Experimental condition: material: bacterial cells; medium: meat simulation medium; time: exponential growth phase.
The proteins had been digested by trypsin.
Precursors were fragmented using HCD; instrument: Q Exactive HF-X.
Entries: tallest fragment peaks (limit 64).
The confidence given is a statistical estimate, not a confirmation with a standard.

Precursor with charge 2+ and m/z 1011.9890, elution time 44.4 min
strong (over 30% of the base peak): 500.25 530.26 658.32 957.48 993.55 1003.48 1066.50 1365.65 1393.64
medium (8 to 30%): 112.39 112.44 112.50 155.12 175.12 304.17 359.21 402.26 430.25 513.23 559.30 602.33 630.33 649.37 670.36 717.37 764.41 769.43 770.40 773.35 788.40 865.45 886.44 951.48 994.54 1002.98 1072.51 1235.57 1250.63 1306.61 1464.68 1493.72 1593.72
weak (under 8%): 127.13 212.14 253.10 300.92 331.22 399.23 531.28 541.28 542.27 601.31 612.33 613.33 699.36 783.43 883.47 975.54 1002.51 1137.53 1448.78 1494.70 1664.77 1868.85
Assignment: [Delta:H(2)C(2)]-KGFAEASAYDAIDGAPEER, probable, 90%
Mods: an acetaldehyde adduct on the N-terminus
Calculated mass: 2021.9330 Da
Explained intensity: 72%
Bond coverage: 16 of 18
Assignments: 127.13: a1, 155.12: b1, 175.12: y1, 212.14: b2, 304.17: y2, 331.22: a3, 359.21: b3, 402.26: a4, 430.25: b4, 530.26: y4, 542.27: b5-17, 559.30: b5, 602.33: a6, 612.33: b6-18, 630.33: b6, 658.32: y6, 699.36: b7-18, 717.37: b7, 770.40: b8-18, 773.35: y7, 788.40: b8, 886.44: y8, 951.48: b9, 957.48: y9, 1002.98: precursor-18^2, 1003.48: precursor-17^2, 1066.50: b10, 1072.51: y10, 1137.53: b11, 1235.57: y11, 1250.63: b12, 1306.61: y12, 1365.65: b13, 1393.64: y13, 1464.68: y14, 1493.72: b15, 1593.72: y15, 1664.77: y16, 1868.85: y18